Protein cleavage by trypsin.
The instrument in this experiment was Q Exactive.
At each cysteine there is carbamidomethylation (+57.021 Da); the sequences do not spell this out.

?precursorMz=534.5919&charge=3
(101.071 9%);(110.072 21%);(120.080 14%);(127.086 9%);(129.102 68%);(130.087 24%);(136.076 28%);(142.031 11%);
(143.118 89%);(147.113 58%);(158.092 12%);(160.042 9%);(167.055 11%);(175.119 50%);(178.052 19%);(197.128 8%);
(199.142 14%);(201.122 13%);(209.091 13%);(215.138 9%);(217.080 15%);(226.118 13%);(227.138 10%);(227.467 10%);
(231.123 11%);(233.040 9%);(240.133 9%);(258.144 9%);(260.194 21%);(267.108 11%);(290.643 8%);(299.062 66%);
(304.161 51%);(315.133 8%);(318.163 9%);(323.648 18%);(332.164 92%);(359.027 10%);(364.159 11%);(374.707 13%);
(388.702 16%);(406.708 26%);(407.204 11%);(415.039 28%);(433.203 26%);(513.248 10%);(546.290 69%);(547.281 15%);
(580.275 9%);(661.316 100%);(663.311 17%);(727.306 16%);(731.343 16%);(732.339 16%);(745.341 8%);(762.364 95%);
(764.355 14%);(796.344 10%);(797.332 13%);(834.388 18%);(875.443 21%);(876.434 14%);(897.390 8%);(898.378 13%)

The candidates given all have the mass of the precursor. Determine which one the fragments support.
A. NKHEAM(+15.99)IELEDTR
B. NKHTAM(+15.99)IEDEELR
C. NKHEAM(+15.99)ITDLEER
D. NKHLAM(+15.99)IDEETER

Result: C, NKHEAM(+15.99)ITDLEER.

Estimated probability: 98%
Ions assigned:
mz,ion
175.119,y1
304.161,y2
433.203,y3
546.290,y4
661.316,y5
762.364,y6
875.443,y7
580.275,b5
290.643,b5++
727.306,b6
364.159,b6++
158.092,y1-NH3
745.341,y6-NH3
226.118,b2-NH3
332.164,AM(+15.99)I internal
110.072,imm H